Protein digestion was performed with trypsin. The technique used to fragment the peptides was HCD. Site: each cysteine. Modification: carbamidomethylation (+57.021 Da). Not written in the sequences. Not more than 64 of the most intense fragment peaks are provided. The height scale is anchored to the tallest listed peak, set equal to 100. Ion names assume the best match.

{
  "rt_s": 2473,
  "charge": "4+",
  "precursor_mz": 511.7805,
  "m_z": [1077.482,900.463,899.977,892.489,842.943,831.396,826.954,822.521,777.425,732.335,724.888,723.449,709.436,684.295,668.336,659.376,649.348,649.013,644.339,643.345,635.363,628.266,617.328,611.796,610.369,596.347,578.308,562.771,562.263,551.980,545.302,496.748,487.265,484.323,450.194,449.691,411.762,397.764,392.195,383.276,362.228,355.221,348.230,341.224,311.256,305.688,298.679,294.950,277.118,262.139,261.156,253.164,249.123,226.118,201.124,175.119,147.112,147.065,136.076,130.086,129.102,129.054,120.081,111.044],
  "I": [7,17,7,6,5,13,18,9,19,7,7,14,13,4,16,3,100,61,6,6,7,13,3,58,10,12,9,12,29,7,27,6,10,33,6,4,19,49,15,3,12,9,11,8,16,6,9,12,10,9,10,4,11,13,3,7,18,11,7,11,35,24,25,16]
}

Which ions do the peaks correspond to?
mz,ion
147.112,y1 +K
261.156,y2 +N
392.195,y3 +M
496.748,y8++
562.263,y9++ +M
611.796,y10++ +V
668.336,y11++ +I
724.888,y12++ +L
649.013,y16+++
596.347,b5
298.679,b5++
709.436,b6 +L
355.221,b6++
822.521,b7 +I
411.762,b7++
826.954,b14++
892.489,b15++ +M
129.102,y1-H2O
130.086,y1-NH3
610.369,int PRKDL
723.449,int PRKDLI
649.348,y16+++ iso1

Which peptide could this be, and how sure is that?
VPRKDLIVMLRDTDMNK (99%)